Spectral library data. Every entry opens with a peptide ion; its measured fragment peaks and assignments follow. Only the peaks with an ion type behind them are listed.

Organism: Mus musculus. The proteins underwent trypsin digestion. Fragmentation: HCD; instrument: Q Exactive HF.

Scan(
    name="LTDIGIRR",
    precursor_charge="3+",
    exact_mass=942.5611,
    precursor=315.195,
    peakList=[(597.38,10,"y5-NH3+"),(501.33,11,"y4+"),(484.30,47,"y4-NH3+"),(427.28,5,"y3-NH3+"),(415.75,8,"y7++"),(327.21,4,"int GIR"),(307.71,33,"y5++"),(215.14,8,"b2+"),(197.13,20,"b2-H2O+"),(187.14,11,"a2+"),(175.12,100,"y1+"),(158.09,18,"y1-NH3+"),(157.11,7,"y1-H2O+"),(112.09,7,"Imm-R-NH3")]
)
Conf.: firm

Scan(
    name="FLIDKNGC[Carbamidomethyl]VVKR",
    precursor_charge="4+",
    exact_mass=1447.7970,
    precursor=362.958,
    peakList=[(832.45,21,"y7+"),(815.42,5,"y7-NH3+"),(718.40,17,"y6+"),(701.38,1,"y6-NH3+"),(661.38,4,"y5+"),(594.83,1,"y10++"),(538.29,5,"y9++"),(529.78,1,"y9-NH3++"),(501.35,9,"y4+"),(480.77,3,"y8++"),(472.26,2,"y8-NH3++"),(416.73,2,"y7++"),(408.21,2,"y7-NH3++"),(402.28,12,"y3+"),(385.26,1,"y3-NH3+"),(359.70,2,"y6++"),(358.17,2,"int DKN"),(332.10,2,"int NGC[Carbamidomethyl]"),(317.13,1,"int GC[Carbamidomethyl]V"),(303.21,7,"y2+"),(286.19,2,"y2-NH3+"),(261.16,2,"b2+"),(244.13,5,"int DK"),(233.17,12,"a2+"),(218.06,2,"int GC[Carbamidomethyl]"),(175.12,18,"y1+"),(172.07,1,"int NG"),(158.09,2,"y1-NH3+"),(133.04,2,"Imm-C(cam)"),(120.08,100,"Imm-F")]
)
Conf.: firm

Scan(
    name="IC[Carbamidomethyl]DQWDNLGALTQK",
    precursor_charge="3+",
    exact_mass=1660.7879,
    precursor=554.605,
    peakList=[(844.49,7,"y8+"),(818.31,8,"b6+"),(730.45,8,"y7+"),(703.29,11,"b5+"),(617.36,100,"y6+"),(599.35,11,"y6-H2O+"),(590.20,7,"int C[Carbamidomethyl]DQW"),(560.34,21,"y5+"),(517.21,17,"b4+"),(489.30,27,"y4+"),(471.29,11,"y4-H2O+"),(430.17,7,"int DQW"),(416.16,9,"int WDN"),(404.12,40,"int C[Carbamidomethyl]DQ"),(389.15,19,"b3+"),(376.22,55,"y3+"),(343.20,15,"int LTQ"),(325.19,18,"int LTQ-H2O"),(276.07,28,"int C[Carbamidomethyl]D"),(275.17,26,"y2+"),(274.12,38,"b2+"),(258.15,52,"y2-NH3+"),(257.16,27,"y2-H2O+"),(246.13,8,"a2+"),(244.09,15,"int DQ"),(242.15,22,"int LGA"),(230.11,32,"int TQ"),(230.08,14,"int DN"),(228.13,8,"int NL"),(215.14,11,"int LT"),(200.14,11,"int NL-CO"),(197.13,11,"int LT-H2O"),(171.11,7,"int LG"),(159.09,60,"Imm-W"),(147.11,23,"y1+"),(133.04,7,"Imm-C(cam)"),(130.09,15,"y1-NH3+"),(129.10,35,"y1-H2O+"),(129.07,9,"int GA")]
)
Conf.: firm